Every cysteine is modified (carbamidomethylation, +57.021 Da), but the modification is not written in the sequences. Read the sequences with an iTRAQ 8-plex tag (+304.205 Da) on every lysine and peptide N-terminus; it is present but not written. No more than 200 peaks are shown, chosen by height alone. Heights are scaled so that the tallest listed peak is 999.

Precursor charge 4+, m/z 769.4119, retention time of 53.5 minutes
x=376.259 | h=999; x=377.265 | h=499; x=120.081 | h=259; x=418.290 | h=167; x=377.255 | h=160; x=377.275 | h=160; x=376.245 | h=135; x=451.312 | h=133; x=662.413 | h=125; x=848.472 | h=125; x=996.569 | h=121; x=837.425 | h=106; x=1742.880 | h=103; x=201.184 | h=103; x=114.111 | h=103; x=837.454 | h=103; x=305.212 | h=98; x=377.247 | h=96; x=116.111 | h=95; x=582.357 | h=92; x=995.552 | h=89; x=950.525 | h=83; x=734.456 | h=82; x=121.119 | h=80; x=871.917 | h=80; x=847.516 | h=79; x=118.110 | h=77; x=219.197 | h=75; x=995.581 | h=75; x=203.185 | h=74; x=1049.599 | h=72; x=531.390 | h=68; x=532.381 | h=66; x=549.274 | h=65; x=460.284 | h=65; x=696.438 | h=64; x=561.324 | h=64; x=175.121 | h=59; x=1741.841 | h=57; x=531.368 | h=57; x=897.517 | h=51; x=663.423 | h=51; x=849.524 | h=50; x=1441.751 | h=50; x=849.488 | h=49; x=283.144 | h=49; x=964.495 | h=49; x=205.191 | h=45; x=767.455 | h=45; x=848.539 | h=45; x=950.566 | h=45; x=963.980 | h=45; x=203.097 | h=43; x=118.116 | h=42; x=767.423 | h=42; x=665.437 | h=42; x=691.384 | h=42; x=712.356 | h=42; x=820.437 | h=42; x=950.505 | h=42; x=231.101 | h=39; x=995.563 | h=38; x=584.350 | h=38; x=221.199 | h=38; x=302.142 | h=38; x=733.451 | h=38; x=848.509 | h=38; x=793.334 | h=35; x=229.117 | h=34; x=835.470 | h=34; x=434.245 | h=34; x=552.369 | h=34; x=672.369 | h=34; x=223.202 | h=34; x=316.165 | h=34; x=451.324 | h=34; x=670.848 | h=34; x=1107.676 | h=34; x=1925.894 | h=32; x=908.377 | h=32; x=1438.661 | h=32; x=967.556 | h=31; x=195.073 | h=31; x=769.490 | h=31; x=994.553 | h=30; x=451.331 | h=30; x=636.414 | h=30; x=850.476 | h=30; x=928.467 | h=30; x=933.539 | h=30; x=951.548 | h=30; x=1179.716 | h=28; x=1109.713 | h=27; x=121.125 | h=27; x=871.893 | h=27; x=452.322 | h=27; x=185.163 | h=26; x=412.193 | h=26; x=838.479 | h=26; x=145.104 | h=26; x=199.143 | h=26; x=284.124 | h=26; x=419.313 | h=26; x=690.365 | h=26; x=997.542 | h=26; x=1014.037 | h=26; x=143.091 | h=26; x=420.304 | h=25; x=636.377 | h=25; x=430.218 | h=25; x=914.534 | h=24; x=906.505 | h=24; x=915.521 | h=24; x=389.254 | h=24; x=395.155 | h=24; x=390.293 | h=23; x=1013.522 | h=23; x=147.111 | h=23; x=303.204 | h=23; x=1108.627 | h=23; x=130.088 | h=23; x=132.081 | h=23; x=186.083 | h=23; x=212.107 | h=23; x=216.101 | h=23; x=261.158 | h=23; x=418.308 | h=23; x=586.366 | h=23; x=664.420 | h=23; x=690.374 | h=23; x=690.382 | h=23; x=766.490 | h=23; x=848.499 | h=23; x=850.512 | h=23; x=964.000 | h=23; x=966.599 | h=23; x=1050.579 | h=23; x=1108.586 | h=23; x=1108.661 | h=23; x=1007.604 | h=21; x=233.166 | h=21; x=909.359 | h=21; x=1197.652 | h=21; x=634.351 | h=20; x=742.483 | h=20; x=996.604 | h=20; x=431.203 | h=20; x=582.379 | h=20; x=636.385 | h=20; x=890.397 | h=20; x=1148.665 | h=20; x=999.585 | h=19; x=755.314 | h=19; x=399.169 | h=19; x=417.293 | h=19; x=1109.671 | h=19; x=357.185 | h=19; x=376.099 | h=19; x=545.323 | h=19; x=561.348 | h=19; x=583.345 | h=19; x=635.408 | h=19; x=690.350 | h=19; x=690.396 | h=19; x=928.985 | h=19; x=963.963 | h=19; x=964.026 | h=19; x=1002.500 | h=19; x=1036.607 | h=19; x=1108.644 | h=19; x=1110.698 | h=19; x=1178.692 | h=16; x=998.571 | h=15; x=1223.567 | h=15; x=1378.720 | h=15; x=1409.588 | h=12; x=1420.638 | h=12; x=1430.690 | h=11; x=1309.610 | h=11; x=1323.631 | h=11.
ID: EDEDDKTVSDLAVVLFETATLR (very likely)
Modifications: only the fixed ones | Elemental formula: C120[13C]14H220N32[15N]2O47 | Share of listed intensity explained: 18% | Backbone bonds with an ion: 16 of 21 | Protein: Histidine kinase/HSP90-like ATPase domain-containing protein (HSP90B1, A0ABI7Y6V5) | Residues: 619-640 | Taxon: Felis catus | Measured neutral mass: 3073.618 Da
Fragment annotation: 114.111: reporter ion, 116.111: reporter ion, 118.110: reporter ion, 118.116: reporter ion, 121.119: reporter ion, 175.121: y1, 305.212: cleaved tag, 389.254: y3, 460.284: y4, 549.274: b2, 561.324: y5, 670.848: b6++, 672.369: y6-H2O, 690.365: y6, 712.356: b7-H2O++, 793.334: b4, 837.454: y7, 871.917: b10++, 908.377: b5, 928.467: b11++, 950.525: y8, 963.980: b12++, 1013.522: b13++, 1049.599: y9, 1148.665: y10, 1323.631: b6-NH3, 1441.751: b7, 1742.880: b10

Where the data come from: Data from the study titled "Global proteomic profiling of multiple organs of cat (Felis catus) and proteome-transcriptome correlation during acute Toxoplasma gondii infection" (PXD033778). The sample was obtained from Felis catus. Conditions of this sample: time: 7 days post-infection. For digestion, trypsin was used. Recorded on TripleTOF 5600.